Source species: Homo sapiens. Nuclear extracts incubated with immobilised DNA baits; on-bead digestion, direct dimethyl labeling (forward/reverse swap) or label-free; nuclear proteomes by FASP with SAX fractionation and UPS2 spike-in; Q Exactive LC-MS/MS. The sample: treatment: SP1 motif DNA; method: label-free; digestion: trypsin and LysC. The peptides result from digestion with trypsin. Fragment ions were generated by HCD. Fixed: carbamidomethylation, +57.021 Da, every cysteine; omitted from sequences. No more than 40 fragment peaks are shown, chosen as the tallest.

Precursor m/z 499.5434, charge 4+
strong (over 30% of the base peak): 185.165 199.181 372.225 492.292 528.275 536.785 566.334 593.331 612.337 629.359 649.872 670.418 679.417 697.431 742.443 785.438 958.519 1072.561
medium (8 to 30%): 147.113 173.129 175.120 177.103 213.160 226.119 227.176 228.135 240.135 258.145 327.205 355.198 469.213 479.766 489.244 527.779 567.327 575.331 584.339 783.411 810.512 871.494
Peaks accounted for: 147.11 is y1 +K, 372.23 is y3 +PQ, 629.36 is y5 +EK, 742.44 is y6 +L, 871.49 is y7 +E, 958.52 is y8 +S, 479.77 is y8++, 1072.56 is y9 +N, 536.79 is y9++, 593.33 is y10++ +I, 649.87 is y11++ +L, 584.34 is b6, 697.43 is b7 +L, 810.51 is b8 +L, 258.15 is y2-NH3, 355.20 is y3-NH3, 612.34 is y5-NH3, 527.78 is y9-H2O++, 528.28 is y9-NH3++, 566.33 is b6-H2O, 679.42 is b7-H2O, 199.18 is internal LL-CO, 226.12 is internal PQ, 227.18 is internal LL, 228.14 is internal IN, 327.21 is internal KTP
Sequence: IKTPSGLLINSELEKPQK
How sure: 0.99
Runners-up: -
Molecular formula: C89H155N23O28; Calculated monoisotopic mass: 1994.1412 Da; Intensity explained: 72%; Bonds covered: 10 of 17; Protein: Histone-lysine N-methyltransferase 2A (KMT2A, Q03164); Protein's organism: Homo sapiens